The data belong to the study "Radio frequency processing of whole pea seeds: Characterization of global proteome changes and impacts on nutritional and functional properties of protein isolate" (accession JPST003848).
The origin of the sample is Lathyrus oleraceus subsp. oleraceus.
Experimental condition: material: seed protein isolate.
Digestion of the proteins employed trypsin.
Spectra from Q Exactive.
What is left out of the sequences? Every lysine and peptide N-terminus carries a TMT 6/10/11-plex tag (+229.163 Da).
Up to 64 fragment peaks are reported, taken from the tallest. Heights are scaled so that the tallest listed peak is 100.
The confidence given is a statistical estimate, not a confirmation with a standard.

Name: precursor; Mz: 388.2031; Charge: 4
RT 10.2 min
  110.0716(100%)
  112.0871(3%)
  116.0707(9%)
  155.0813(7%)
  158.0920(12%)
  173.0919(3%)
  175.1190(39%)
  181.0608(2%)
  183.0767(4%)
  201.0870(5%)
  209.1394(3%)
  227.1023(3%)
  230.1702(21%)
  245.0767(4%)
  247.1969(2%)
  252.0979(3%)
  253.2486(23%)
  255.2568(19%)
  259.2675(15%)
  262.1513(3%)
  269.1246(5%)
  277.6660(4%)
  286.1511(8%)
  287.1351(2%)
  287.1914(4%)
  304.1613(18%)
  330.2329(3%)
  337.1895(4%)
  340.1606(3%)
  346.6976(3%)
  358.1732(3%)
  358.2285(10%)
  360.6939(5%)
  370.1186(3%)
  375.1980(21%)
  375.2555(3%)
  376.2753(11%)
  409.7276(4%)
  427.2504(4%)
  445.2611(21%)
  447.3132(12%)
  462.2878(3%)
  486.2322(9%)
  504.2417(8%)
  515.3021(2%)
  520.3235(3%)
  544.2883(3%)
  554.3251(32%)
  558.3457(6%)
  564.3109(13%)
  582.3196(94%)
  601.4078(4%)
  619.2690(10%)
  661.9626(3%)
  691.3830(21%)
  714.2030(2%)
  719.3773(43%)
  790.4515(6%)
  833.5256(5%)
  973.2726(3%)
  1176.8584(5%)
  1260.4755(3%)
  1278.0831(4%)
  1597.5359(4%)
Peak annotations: imm. H = 110.0716, imm. R-NH3 = 112.0871, y1-NH3 = 158.0920, int(EA-CO) = 173.0919, y1 = 175.1190, int(EA-H2O) = 183.0767, int(EA) = 201.0870, intact tag = 230.1702, int(DE) = 245.0767, y2-H2O = 286.1511, y2-NH3 = 287.1351, b1 = 287.1914, y2 = 304.1613, a2 = 330.2329, y3-NH3 = 358.1732, b2 = 358.2285, y3 = 375.1980, b6++ = 409.7276, b3-H2O = 427.2504, b3 = 445.2611, y4-H2O = 486.2322, y4 = 504.2417, a4 = 554.3251, b4-H2O = 564.3109, b4 = 582.3196, y5 = 619.2690, a5 = 691.3830, b5 = 719.3773
Peptide matches:
#1 GASHHVLDEAER: 0.99
Modified residues: only the fixed ones
Calculated monoisotopic mass: 1548.7848 Da
Bond coverage: 11 of 11
Precursor neutral mass: 1548.783 Da
Residues whose order the peaks leave open: none